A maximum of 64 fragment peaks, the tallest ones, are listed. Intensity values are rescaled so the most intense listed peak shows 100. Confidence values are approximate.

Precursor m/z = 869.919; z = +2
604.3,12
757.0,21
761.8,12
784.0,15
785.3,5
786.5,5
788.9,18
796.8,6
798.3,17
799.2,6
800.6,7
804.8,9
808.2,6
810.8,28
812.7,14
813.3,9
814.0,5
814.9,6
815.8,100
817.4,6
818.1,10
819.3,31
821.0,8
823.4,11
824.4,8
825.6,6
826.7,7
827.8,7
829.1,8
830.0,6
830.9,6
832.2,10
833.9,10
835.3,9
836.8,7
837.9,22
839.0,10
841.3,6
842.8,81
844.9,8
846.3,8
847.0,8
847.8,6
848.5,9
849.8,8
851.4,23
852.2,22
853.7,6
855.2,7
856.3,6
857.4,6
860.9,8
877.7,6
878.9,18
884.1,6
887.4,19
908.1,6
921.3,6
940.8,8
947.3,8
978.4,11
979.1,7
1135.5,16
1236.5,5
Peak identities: {"947.3": "y8", "1135.5": "y10", "604.3": "b4", "921.3": "b7", "1236.5": "b10"}
Likeliest peptide: [TMT6plex]-ATSDSTESVEEAQR [90%]
Elemental formula: C66[13C]4H116N19[15N]O31 | Calculated mass: 1737.8220 Da | Share of listed intensity explained: 6% | Neutral mass: 1737.823 Da

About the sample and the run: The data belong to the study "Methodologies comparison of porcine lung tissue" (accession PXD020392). The sample was obtained from Sus scrofa domesticus. Sample conditions: material: lung tissue; tmt mix: control and hydrogen sulfide inhalation lung samples; fraction: fraction 4. Peptides were generated by digestion with trypsin. Peptides were fragmented with CID and the spectra were recorded on Orbitrap Fusion Lumos. Expect fragment mass errors of up to 0.5 m/z.